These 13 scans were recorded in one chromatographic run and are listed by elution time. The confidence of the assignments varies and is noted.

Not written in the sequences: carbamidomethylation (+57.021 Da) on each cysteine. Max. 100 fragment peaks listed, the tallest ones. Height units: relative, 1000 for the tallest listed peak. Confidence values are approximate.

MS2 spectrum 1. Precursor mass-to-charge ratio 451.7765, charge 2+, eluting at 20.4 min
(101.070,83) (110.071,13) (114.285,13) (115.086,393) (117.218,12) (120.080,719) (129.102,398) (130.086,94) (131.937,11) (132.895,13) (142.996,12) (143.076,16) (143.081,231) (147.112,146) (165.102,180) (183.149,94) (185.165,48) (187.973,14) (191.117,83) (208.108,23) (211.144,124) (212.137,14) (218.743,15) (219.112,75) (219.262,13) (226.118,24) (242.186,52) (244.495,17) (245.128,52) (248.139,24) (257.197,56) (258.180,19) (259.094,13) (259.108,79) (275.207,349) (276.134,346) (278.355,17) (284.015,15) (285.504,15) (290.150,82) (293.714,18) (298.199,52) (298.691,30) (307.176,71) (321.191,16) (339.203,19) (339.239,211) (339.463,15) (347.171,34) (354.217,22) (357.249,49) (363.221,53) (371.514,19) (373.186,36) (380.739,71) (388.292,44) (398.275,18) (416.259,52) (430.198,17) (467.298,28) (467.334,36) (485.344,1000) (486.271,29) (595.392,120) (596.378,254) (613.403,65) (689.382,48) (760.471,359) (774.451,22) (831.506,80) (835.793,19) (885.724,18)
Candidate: AAFQPIKK
Probability correct: 99%
Alternative assignments: none
Monoisotopic mass: 901.5385 Da; Explained intensity: 83%
What each peak is: 101.07 [imm(Q)], 115.09 [a2], 120.08 [imm(F)], 129.10 [y1-18], 130.09 [y1-17], 143.08 [b2], 147.11 [y1], 183.15 [internal PI-28], 191.12 [internal AF-28], 211.14 [internal PI], 219.11 [internal AF], 226.12 [internal QP], 242.19 [internal IK], 248.14 [internal FQ-28], 257.20 [y2-18], 258.18 [y2-17], 275.21 [y2], 276.13 [internal FQ], 290.15 [b3], 298.69 [y5-17^2+], 339.20 [internal QPI], 339.24 [internal PIK], 347.17 [internal AFQ], 373.19 [internal FQP], 380.74 [y6^2+], 388.29 [y3], 416.26 [y7^2+], 467.30 [internal QPIK], 467.33 [y4-18], 485.34 [y4], 486.27 [internal FQPI], 596.38 [y5-17], 613.40 [y5], 760.47 [y6], 831.51 [y7]

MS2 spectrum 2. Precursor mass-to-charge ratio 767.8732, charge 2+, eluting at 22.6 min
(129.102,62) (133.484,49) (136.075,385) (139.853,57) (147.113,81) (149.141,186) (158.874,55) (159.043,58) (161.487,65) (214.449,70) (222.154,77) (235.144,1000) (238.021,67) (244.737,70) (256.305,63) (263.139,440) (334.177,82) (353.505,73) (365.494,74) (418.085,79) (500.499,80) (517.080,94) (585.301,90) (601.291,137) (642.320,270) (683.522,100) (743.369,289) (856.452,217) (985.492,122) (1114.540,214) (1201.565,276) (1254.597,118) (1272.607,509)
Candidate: YVASEELTGHETAK
Probability correct: 99%
Alternative assignments: none
Monoisotopic mass: 1533.7311 Da; Explained intensity: 77%
What each peak is: 129.10 [y1-18], 136.08 [imm(Y)], 147.11 [y1], 235.14 [a2], 263.14 [b2], 334.18 [b3], 585.30 [y5], 601.29 [y11^2+], 642.32 [y6], 743.37 [y7], 856.45 [y8], 985.49 [y9], 1114.54 [y10], 1201.57 [y11], 1254.60 [y12-18], 1272.61 [y12]

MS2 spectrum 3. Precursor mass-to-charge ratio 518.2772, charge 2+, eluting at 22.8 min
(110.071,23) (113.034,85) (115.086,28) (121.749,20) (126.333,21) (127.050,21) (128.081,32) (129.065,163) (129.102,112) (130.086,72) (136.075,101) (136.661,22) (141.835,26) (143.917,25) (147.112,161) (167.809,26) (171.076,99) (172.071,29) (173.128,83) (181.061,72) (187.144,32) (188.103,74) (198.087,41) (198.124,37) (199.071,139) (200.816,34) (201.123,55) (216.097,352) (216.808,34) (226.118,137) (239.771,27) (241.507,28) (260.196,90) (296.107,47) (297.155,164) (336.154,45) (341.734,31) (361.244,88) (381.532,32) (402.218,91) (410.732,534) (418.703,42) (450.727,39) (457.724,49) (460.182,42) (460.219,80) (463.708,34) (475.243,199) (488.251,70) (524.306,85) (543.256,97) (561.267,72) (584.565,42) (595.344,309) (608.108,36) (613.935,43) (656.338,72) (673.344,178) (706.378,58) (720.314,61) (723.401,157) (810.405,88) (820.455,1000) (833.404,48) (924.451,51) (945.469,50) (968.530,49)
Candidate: TNPQAYTIK
Probability correct: 99%
Alternative assignments: none
Monoisotopic mass: 1034.5397 Da; Explained intensity: 63%
What each peak is: 129.10 [y1-18], 130.09 [y1-17], 136.08 [imm(Y)], 147.11 [y1], 188.10 [a2], 198.09 [b2-18], 198.12 [internal PQ-28], 199.07 [b2-17], 216.10 [b2], 226.12 [internal PQ], 260.20 [y2], 297.16 [internal PQA], 336.15 [internal AYT], 361.24 [y3], 402.22 [y7-17^2+], 410.73 [y7^2+], 460.22 [internal PQAY], 524.31 [y4], 561.27 [internal PQAYT], 595.34 [y5], 706.38 [y6-17], 723.40 [y6], 820.46 [y7]

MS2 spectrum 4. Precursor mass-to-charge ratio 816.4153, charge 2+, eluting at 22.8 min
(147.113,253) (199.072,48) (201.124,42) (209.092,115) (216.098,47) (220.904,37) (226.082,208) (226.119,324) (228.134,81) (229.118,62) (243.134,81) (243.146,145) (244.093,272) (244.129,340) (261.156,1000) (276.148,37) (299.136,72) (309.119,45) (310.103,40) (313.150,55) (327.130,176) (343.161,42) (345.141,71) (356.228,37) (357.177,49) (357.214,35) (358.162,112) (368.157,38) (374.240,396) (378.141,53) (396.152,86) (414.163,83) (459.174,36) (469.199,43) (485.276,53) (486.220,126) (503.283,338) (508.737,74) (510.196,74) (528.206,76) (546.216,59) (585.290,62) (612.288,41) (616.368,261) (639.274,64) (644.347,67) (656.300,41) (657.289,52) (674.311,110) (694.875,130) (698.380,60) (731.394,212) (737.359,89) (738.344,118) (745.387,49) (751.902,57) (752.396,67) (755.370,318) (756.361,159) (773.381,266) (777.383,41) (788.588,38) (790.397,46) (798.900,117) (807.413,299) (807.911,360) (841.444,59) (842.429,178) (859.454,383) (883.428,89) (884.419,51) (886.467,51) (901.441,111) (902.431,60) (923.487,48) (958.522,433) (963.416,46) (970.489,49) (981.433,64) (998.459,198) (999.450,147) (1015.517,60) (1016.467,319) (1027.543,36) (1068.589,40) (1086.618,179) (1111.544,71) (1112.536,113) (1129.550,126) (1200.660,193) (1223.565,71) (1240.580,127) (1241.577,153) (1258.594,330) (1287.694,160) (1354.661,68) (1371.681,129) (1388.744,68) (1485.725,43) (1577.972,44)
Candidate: ENTSNKVQDIEINK
Probability correct: 99%
Alternative assignments: none
Monoisotopic mass: 1630.8162 Da; Explained intensity: 78%
What each peak is: 147.11 [y1], 201.12 [internal DI-28], 216.10 [a2], 226.08 [b2-18], 228.13 [internal VQ], 229.12 [internal DI], 243.13 [internal IE], 243.15 [y2-18], 244.09 [b2], 244.13 [y2-17], 261.16 [y2], 327.13 [b3-18], 343.16 [internal VQD], 345.14 [b3], 356.23 [y3-18], 357.18 [internal QDI], 357.21 [y3-17], 358.16 [internal DIE], 374.24 [y3], 414.16 [b4-18], 485.28 [y4-18], 486.22 [internal QDIE], 503.28 [y4], 508.74 [b9^2+], 528.21 [b5-18], 546.22 [b5], 616.37 [y5], 644.35 [y11^2+], 656.30 [b6-18], 657.29 [b6-17], 674.31 [b6], 694.88 [y12^2+], 731.39 [y6], 745.39 [a7], 751.90 [y13^2+], 755.37 [b7-18], 773.38 [b7], 807.41 [parent-18^2+], 807.91 [parent-17^2+], 841.44 [y7-18], 842.43 [y7-17], 859.45 [y7], 883.43 [b8-18], 884.42 [b8-17], 901.44 [b8], 958.52 [y8], 998.46 [b9-18], 1016.47 [b9], 1086.62 [y9], 1111.54 [b10-18], 1129.55 [b10], 1200.66 [y10], 1240.58 [b11-18], 1241.58 [b11-17], 1258.59 [b11], 1287.69 [y11], 1354.66 [b12-17], 1371.68 [b12], 1388.74 [y12], 1485.73 [b13]

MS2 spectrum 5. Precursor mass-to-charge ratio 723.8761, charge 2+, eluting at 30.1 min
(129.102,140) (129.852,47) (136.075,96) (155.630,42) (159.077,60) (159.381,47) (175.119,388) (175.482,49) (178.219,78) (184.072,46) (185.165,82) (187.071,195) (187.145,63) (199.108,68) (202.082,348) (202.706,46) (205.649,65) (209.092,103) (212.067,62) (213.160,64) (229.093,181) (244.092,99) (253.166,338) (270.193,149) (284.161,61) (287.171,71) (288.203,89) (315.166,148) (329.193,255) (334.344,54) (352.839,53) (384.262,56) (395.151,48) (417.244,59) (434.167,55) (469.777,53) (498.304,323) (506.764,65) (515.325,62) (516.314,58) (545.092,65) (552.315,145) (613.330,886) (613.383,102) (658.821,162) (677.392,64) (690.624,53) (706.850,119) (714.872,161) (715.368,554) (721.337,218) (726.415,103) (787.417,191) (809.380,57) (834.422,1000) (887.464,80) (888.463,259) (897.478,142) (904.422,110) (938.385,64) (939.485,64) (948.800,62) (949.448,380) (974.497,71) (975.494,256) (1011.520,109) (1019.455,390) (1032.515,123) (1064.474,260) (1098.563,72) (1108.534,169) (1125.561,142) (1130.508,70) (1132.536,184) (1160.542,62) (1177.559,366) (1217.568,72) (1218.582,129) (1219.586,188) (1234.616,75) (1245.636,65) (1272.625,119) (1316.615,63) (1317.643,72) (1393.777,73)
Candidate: IRIDDLGNNNFR
Probability correct: 99%
Alternative assignments: none
Monoisotopic mass: 1445.7375 Da; Explained intensity: 50%
What each peak is: 175.12 [y1], 229.09 [internal NN], 253.17 [b2-17], 270.19 [b2], 498.30 [b4], 613.33 [b5], 658.82 [y11-17^2+], 714.87 [parent-18^2+], 715.37 [parent-17^2+], 721.34 [y6], 726.42 [b6], 834.42 [y7], 897.48 [b8], 949.45 [y8], 1011.52 [b9], 1064.47 [y9], 1108.53 [b10-17], 1125.56 [b10], 1160.54 [y10-17], 1177.56 [y10], 1272.63 [b11]

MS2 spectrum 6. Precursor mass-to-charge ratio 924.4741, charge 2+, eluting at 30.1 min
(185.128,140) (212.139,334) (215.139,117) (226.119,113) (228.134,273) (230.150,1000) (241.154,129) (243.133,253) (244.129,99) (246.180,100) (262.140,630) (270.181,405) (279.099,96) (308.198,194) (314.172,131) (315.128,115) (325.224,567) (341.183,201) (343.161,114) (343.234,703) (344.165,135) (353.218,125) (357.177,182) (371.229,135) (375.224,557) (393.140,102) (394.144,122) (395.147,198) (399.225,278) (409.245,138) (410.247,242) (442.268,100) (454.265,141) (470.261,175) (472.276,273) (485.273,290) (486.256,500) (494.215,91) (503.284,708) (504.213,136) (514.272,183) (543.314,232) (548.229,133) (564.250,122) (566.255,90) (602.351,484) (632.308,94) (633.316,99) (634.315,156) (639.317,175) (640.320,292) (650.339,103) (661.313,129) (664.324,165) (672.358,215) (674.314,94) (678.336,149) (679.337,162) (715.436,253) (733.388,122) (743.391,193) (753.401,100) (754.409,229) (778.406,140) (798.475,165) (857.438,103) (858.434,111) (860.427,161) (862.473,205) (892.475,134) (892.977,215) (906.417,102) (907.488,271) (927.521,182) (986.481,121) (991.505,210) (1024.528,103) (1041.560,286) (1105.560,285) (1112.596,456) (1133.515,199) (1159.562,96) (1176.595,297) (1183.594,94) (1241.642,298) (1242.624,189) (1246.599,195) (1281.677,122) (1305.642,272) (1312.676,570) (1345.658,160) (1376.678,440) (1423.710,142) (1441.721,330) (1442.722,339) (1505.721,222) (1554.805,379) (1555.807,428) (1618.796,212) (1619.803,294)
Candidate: TKLEAEANEM(ox)LVQLDK
Probability correct: 99%
Alternative assignments: none
Monoisotopic mass: 1846.9346 Da; Explained intensity: 70%
What each peak is: 212.14 [b2-18], 215.14 [internal LE-28], 228.13 [internal VQ], 230.15 [b2], 243.13 [internal LE], 244.13 [y2-18], 262.14 [y2], 314.17 [internal LEA], 315.13 [internal EAN], 325.22 [b3-18], 343.23 [b3], 353.22 [internal KLE-18], 357.18 [internal QLD], 371.23 [internal KLE], 375.22 [y3], 442.27 [internal KLEA], 454.27 [b4-18], 472.28 [b4], 485.27 [y4-18], 486.26 [y4-17], 503.28 [y4], 504.21 [internal NEM(ox)L], 543.31 [b5], 602.35 [y5], 672.36 [b6], 715.44 [y6], 743.39 [b7], 798.48 [y7-64], 857.44 [b8], 862.47 [y7], 892.48 [parent-64^2+], 892.98 [parent-64^2+ isotope], 927.52 [y8-64], 986.48 [b9], 991.51 [y8], 1041.56 [y9-64], 1105.56 [y9], 1112.60 [y10-64], 1133.52 [b10], 1159.56 [y10-17], 1176.60 [y10], 1241.64 [y11-64], 1246.60 [b11], 1281.68 [b12-64], 1305.64 [y11], 1312.68 [y12-64], 1345.66 [b12], 1376.68 [y12], 1441.72 [y13-64], 1442.72 [y13-64 isotope], 1505.72 [y13], 1554.81 [y14-64], 1555.81 [y14-64 isotope], 1618.80 [y14], 1619.80 [y14 isotope]

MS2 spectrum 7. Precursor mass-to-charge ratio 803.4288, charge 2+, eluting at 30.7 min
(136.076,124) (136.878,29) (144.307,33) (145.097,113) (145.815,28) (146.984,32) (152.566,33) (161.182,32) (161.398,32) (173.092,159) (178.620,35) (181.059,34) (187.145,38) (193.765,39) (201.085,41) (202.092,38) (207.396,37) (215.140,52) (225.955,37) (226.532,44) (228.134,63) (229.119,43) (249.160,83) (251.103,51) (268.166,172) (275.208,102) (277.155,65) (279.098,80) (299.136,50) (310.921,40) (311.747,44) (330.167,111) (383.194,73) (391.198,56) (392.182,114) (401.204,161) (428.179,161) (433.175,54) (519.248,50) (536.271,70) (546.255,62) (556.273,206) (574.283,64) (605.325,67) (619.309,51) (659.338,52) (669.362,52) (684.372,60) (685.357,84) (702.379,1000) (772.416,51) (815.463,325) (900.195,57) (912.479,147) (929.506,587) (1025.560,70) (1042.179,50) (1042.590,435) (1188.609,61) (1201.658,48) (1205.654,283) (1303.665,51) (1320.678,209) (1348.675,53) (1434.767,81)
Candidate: ATLDYLNLPSNEKK
Probability correct: 99%
Alternative assignments: none
Monoisotopic mass: 1604.8410 Da; Explained intensity: 80%
What each peak is: 136.08 [imm(Y)], 145.10 [a2], 173.09 [b2], 187.15 [internal TL-28], 215.14 [internal TL], 228.13 [internal LN], 229.12 [internal LD], 249.16 [internal YL-28], 251.10 [internal DY-28], 268.17 [b3-18], 275.21 [y2], 277.16 [internal YL], 279.10 [internal DY], 299.14 [internal PSN], 330.17 [internal TLD], 383.19 [b4-18], 391.20 [internal YLN], 392.18 [internal LDY], 401.20 [b4], 428.18 [internal PSNE], 546.26 [b5-18], 556.27 [internal PSNEK], 605.33 [y5], 659.34 [b6-18], 684.37 [y6-18], 685.36 [y6-17], 702.38 [y6], 815.46 [y7], 912.48 [y8-17], 929.51 [y8], 1025.56 [y9-17], 1042.59 [y9], 1205.65 [y10], 1303.67 [y11-17], 1320.68 [y11]

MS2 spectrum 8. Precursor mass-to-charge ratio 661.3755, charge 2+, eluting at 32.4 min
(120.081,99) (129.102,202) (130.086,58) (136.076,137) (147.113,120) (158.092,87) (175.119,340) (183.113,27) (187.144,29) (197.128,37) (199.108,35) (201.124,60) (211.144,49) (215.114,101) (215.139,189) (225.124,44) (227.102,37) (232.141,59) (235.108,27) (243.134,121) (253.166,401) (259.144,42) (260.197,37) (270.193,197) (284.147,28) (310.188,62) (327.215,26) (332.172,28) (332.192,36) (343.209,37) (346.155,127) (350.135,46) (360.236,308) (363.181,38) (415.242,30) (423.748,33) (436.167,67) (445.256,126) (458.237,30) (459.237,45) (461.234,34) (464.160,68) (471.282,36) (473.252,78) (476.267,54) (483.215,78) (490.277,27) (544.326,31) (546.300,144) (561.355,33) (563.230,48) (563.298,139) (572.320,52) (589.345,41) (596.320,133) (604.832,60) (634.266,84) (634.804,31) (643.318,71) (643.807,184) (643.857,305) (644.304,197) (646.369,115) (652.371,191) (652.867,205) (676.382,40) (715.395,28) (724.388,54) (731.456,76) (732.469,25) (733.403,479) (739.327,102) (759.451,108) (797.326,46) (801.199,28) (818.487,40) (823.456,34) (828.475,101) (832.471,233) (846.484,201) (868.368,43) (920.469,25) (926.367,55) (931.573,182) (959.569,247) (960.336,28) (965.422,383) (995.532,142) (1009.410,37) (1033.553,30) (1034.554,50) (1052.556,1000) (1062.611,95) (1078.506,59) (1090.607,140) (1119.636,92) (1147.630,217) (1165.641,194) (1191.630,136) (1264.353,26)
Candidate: LRGYVGISLMGR
Probability correct: 99%
Alternative assignments: none
Monoisotopic mass: 1320.7336 Da; Explained intensity: 60%
What each peak is: 136.08 [imm(Y)], 158.09 [y1-17], 175.12 [y1], 183.11 [internal IS-18], 201.12 [internal IS], 215.11 [y2-17], 232.14 [y2], 253.17 [b2-17], 270.19 [b2], 310.19 [b3-17], 327.22 [b3], 346.16 [y3-17], 363.18 [y3], 423.75 [b8^2+], 459.24 [y4-17], 471.28 [b9-18^2+], 473.25 [b4-17], 476.27 [y4], 490.28 [b4], 561.36 [a5], 563.30 [y5], 572.32 [b5-17], 589.35 [b5], 596.32 [y11-17^2+], 604.83 [y11^2+], 646.37 [b6], 652.37 [parent-18^2+], 652.87 [parent-17^2+], 676.38 [y6], 715.40 [y7-18], 731.46 [a7], 733.40 [y7], 759.45 [b7], 818.49 [a8], 828.48 [b8-18], 832.47 [y8], 846.48 [b8], 931.57 [a9], 959.57 [b9], 995.53 [y9], 1034.55 [y10-18], 1052.56 [y10], 1062.61 [a10], 1090.61 [b10], 1119.64 [a11], 1147.63 [b11], 1191.63 [y11-17]

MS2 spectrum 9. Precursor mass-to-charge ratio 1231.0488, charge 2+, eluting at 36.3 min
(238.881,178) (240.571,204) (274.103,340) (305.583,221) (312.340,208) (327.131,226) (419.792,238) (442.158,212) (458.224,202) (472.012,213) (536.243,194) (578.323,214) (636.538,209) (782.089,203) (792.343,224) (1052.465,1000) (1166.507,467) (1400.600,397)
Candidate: GDTIAVDFNQAYNPYCAYNHK
Probability correct: 90%
Alternative assignments: none
Monoisotopic mass: 2460.0805 Da; Explained intensity: 51%
What each peak is: 274.10 [b3], 458.22 [b5], 792.34 [y6], 1052.47 [y8], 1166.51 [y9], 1400.60 [y11]

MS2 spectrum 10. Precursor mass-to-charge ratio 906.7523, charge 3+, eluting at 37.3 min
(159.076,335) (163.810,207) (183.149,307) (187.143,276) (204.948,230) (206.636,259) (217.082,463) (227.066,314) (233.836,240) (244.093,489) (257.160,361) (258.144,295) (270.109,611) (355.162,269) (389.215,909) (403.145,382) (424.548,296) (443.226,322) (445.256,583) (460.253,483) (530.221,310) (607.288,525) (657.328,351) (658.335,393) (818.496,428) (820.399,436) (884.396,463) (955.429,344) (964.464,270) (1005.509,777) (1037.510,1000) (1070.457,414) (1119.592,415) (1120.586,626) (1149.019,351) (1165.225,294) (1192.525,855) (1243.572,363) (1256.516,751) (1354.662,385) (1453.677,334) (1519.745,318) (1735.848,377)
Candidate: ASEDQNPPLHLFLGEDAYNM(ox)ANQK
Probability correct: 90%
Alternative assignments: none
Monoisotopic mass: 2717.2391 Da; Explained intensity: 57%
What each peak is: 159.08 [b2], 257.16 [y2-18], 258.14 [y2-17], 270.11 [b3-18], 389.22 [y3], 403.15 [b4], 443.23 [y4-17], 445.26 [internal PPLH], 460.25 [y4], 607.29 [y5], 657.33 [y6-64], 820.40 [y7-64], 884.40 [y7], 955.43 [y8], 1005.51 [y18-64^2+], 1037.51 [y18^2+], 1070.46 [y9], 1192.53 [y11-64], 1256.52 [y11], 1519.75 [b14]

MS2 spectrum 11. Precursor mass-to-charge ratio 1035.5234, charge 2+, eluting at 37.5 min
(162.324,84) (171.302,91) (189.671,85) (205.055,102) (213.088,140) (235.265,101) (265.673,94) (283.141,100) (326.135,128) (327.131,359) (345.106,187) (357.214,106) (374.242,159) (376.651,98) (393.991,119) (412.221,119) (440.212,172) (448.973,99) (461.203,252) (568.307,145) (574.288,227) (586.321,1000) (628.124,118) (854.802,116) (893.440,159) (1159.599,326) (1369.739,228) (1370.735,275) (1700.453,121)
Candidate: EVDGGDKPIPTDFIPDNIK
Probability correct: 60%
Alternative assignments: none
What each peak is: 213.09 [internal PD], 326.14 [b3-18], 327.13 [internal PDN], 345.11 [internal DGGD], 357.21 [y3-17], 374.24 [y3], 440.21 [internal IPDN], 461.20 [internal PTDF], 568.31 [y5-18], 574.29 [internal PTDFI], 586.32 [y5], 893.44 [b9-18], 1159.60 [y10], 1369.74 [y12], 1370.74 [y12 isotope]

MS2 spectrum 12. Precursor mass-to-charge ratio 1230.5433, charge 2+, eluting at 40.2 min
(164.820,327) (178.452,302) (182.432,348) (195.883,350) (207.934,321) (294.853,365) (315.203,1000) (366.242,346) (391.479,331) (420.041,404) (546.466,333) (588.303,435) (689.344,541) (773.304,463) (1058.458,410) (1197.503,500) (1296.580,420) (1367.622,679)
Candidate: GNFNMSSNQLAVDDFMTSGEPAK
Probability correct: 90%
Alternative assignments: none
Monoisotopic mass: 2459.0733 Da; Explained intensity: 45%
What each peak is: 315.20 [y3], 588.30 [y6], 689.34 [y7], 1197.50 [y11], 1296.58 [y12], 1367.62 [y13]

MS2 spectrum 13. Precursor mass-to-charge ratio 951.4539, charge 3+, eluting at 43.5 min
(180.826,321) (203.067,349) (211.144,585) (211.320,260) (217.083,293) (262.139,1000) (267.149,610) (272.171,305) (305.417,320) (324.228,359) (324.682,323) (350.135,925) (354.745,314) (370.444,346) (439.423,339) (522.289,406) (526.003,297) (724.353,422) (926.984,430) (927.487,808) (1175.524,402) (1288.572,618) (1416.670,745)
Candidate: SDFFTADTDPLIIKNEGTYSDFIDK
Probability correct: 90%
Alternative assignments: none
Monoisotopic mass: 2851.3440 Da; Explained intensity: 64%
What each peak is: 203.07 [b2], 211.14 [internal PL], 217.08 [internal DT], 262.14 [y2], 324.23 [internal PLI], 350.14 [b3], 522.29 [y4], 724.35 [y6], 926.98 [y16^2+], 927.49 [y16^2+ isotope], 1288.57 [y11], 1416.67 [y12]

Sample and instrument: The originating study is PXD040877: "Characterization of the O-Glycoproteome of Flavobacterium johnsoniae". Source species: Flavobacterium johnsoniae UW101. Sample details: strain: UW101; extract: SDS-PAGE gel bands, trypsin digest. Digest: trypsin. Spectrometer: Orbitrap Fusion Lumos.